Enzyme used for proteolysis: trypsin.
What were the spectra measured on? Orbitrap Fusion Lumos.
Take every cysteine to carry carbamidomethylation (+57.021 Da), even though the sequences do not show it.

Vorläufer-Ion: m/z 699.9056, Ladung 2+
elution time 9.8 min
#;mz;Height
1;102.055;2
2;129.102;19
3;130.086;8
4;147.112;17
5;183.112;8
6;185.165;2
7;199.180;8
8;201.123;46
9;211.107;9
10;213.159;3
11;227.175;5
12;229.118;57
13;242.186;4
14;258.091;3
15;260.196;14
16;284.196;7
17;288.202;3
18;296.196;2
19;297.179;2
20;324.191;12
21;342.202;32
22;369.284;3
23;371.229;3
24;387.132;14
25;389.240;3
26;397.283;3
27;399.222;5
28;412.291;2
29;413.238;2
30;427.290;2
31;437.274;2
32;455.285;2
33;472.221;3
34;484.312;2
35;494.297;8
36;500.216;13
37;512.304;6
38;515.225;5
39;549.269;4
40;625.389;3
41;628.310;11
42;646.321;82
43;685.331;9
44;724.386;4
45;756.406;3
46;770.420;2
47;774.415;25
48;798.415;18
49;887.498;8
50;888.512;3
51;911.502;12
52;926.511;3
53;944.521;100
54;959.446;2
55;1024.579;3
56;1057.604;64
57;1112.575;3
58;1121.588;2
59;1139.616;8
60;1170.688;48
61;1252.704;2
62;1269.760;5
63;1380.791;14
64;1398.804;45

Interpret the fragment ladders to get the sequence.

Taking the precursor at m/z 699.9056 with its charge of 2+, we get a neutral mass of 1397.797 Da.

With water plus a proton (19.018) as the starting point, the y ladder from the C-terminus reads:
y1 147.112: +128.094 = K
y2 260.196: +113.084 = L/I
y3 389.240: +129.044 = E
y4 549.269: +160.029 = C(+57.02)
y5 646.321: +97.052 = P
y6 774.415: +128.094 = K
y7 887.498: +113.083 = L/I
y8 944.521: +57.023 = G
y9 1057.604: +113.083 = L/I
y10 1170.688: +113.084 = L/I
y11 1269.760: +99.072 = V
Spacing between the final y ion and MH+: 129.04 = E

Stepping through the b ions from the N-terminus, beginning from a proton (1.007):
b2 229.118: +228.111 = a gap that could be D + L/I, or E + V, or M + P
b3 342.202: +113.084 = L/I
b4 455.285: +113.083 = L/I
b5 512.304: +57.019 = G
b6 625.389: +113.085 = L/I
b? 1139.616: +514.227 = an unassigned stretch
b? 1252.704: +113.088 = L/I
Last b -> MH+ - H2O (whole peptide): 128.09 = K

The matched peptide reads EVLLGLKPCEIK and has a calculated mass of 1397.795 Da. These steps cannot tell L from I.

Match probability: 99%
Ion assignments: 147.11 y1 +K, 260.20 y2 +I, 389.24 y3 +E, 549.27 y4 +C, 646.32 y5 +P, 774.42 y6 +K, 887.50 y7 +L, 944.52 y8 +G, 1057.60 y9 +L, 1170.69 y10 +L, 1269.76 y11 +V, 229.12 b2 +EV, 342.20 b3 +L, 455.29 b4 +L, 512.30 b5 +G, 625.39 b6 +L, 1139.62 b10, 1252.70 b11 +I, 129.10 y1-18, 130.09 y1-17, 242.19 y2-18, 371.23 y3-18, 628.31 y5-18, 756.41 y6-18, 926.51 y8-18, 211.11 b2-18, 324.19 b3-18, 437.27 b4-18, 494.30 b5-18, 102.06 a1, 201.12 a2, 427.29 a4, 484.31 a5, 1398.80 prec, 185.17 internal VL-28, 199.18 internal LL-28, 213.16 internal VL, 227.18 internal LL, 258.09 internal PC, 284.20 internal LLG, 387.13 internal PCE, 397.28 internal LLGL, 412.29 internal LGLK, 500.22 internal PCEI, 515.23 internal KPCE